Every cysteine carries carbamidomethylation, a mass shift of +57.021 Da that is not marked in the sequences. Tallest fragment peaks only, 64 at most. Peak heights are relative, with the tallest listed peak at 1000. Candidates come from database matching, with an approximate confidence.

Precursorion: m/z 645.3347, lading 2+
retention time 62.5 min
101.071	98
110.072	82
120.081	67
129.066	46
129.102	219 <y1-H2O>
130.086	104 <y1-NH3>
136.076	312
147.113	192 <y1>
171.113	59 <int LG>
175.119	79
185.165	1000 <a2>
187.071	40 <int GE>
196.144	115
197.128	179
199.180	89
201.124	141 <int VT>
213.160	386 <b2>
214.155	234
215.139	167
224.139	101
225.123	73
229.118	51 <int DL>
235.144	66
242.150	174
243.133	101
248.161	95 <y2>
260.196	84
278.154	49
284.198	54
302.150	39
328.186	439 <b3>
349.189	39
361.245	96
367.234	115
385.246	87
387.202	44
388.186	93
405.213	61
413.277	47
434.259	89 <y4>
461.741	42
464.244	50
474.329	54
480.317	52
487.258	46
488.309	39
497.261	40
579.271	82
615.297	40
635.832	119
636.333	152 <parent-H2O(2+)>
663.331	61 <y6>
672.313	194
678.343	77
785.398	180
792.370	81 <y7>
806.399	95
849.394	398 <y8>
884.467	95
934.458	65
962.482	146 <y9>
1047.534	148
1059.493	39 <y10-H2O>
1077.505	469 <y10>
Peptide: LVDLGENDSVTK
Match confidence: confident
Formula: C54H92N14O22
Monoisotopic mass: 1288.6511 Da
Precursor error: +2.9 ppm
Bond coverage: 8 of 11
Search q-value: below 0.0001
Order taken from the database: L1-V2, N7-D8, S9-V10

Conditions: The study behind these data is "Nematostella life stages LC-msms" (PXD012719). Derived from Nematostella vectensis. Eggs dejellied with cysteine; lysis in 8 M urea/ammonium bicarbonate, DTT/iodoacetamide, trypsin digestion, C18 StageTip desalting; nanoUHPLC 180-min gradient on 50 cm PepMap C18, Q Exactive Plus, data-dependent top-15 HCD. Protease for the digest: trypsin. MS2 fragmentation method: HCD.